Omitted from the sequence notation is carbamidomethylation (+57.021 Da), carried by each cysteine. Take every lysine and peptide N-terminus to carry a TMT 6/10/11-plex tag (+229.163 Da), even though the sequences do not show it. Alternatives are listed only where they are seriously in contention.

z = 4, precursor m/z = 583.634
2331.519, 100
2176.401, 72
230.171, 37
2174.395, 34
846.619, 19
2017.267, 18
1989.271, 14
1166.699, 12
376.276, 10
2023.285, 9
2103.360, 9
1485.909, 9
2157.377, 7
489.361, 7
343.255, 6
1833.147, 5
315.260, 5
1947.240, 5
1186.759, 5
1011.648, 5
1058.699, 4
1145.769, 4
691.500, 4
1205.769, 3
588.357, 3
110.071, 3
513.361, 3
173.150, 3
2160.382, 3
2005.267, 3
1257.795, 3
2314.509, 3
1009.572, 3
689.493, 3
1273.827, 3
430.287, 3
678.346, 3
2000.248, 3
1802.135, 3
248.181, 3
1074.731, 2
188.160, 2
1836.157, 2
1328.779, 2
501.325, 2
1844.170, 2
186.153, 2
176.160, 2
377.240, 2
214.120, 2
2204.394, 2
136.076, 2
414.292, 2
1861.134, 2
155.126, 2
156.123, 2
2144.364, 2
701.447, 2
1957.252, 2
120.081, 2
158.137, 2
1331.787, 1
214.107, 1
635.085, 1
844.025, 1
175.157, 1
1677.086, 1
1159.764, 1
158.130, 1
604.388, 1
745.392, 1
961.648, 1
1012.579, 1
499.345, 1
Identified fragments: 376.276 y1, 489.361 y2, 846.619 y3, 961.648 y4, 1074.731 y5, 1145.769 y6, 1273.827 y7, 1989.271 y12, 343.255 b1, 430.287 b2, 501.325 b3, 588.357 b4, 701.447 b5, 1058.699 b6, 1186.759 b7, 1257.795 b8, 1485.909 b10, 315.260 a1, 2331.519 p, 230.171 cleaved tag
Match: ISASLKQALDKLK
Probability correct: 0.99
Also possible: none close
Modifications: only the fixed ones; Elemental formula: C95[13C]16H195N21[15N]4O27; Calculated mass: 2330.5072 Da; Matched intensity: 47%; Cleavages seen: 12 of 12; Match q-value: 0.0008; Protein match: Cysteine and histidine-rich domain-containing protein 1 (CHORDC1, Q9UHD1); Protein positions: 122-134; Neutral mass: 2330.507 Da; Order not fixed by the main ion series: none

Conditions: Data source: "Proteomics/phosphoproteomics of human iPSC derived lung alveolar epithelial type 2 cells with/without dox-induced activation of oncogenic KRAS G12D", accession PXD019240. Organism(s): Homo sapiens. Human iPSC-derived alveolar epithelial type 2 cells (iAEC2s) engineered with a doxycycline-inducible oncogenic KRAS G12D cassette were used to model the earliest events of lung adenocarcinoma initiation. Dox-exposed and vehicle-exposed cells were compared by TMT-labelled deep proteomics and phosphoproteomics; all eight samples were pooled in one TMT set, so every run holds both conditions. Conditions of this sample: strain: iPSC line with NKX2-1 GFP and SFTPC tdTomato reporters; material: iPSC-derived alveolar epithelial type 2 cells; genotype: doxycycline-inducible KRAS G12D in AAVS1; extract: whole proteome; tmt mix: doxycycline vs vehicle. The enzyme used for digestion was trypsin. Instrument used: Q Exactive HF-X. Charge deconvolution was applied to those fragments whose charge was readable.